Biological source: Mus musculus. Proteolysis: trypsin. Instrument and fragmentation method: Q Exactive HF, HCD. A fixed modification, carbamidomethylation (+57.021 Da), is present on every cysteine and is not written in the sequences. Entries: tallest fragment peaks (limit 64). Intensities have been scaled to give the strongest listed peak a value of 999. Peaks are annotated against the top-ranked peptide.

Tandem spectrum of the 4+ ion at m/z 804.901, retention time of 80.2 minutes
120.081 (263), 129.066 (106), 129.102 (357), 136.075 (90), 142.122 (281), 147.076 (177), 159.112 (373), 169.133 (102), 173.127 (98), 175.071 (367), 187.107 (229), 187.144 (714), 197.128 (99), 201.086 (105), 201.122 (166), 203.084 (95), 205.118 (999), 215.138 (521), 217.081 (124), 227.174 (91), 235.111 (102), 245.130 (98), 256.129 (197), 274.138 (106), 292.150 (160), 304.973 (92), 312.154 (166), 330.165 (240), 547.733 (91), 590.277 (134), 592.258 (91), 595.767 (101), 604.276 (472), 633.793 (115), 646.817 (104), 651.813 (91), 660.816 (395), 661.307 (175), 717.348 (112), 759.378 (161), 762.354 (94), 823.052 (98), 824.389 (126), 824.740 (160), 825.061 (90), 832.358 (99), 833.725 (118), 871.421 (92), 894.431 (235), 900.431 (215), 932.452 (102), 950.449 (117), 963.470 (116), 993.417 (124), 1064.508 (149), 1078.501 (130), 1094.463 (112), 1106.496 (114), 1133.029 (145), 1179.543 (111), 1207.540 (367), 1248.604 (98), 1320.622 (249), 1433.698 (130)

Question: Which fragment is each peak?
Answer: 205.118 -> y2 +SV; 292.150 -> y3 +S; 215.138 -> b2 +IT; 330.165 -> b3 +D; 592.258 -> b5 +FD; 950.449 -> b8 +KET; 1078.501 -> b9 +Q; 1207.540 -> b10 +E; 604.276 -> b10 2+; 1320.622 -> b11 +L; 660.816 -> b11 2+; 1433.698 -> b12 +L; 1133.029 -> b19 2+; 833.725 -> b21 3+ +PH; 871.421 -> b22 3+ +L; 900.431 -> b23 3+ +S; 187.107 -> y2-H2O; 274.138 -> y3-H2O; 197.128 -> b2-H2O; 312.154 -> b3-H2O; 595.767 -> b10-NH3 2+; 651.813 -> b11-H2O 2+; 187.144 -> a2; 1179.543 -> a10; 147.076 -> internal-SS-CO; 173.127 -> internal-LS-CO; 175.071 -> internal-SS; 201.086 -> internal-AE; 201.122 -> internal-LS; 203.084 -> internal-MA; 217.081 -> internal-TD; 227.174 -> internal-LL; 245.130 -> internal-LM; 120.081 -> immonium F

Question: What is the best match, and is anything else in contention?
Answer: ITDFDKETQELLMAEEEKNPHLSILSSV (almost certain, 99%)

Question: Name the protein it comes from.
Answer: NACHT, LRR and PYD domains-containing protein 4C (Nlrp4c, Q3TKR3), residues 955 to 982.

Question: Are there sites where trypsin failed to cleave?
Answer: After K6 and K18; 2 in total.

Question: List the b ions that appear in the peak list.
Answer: b2, b3, b5, b8, b9, b10, b11, b12, b19, b21, b22 and b23.

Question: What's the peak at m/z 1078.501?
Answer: The ion at m/z 1078.501 is b9, corresponding to the first 9 residues (ITDFDKETQ), charge 1+.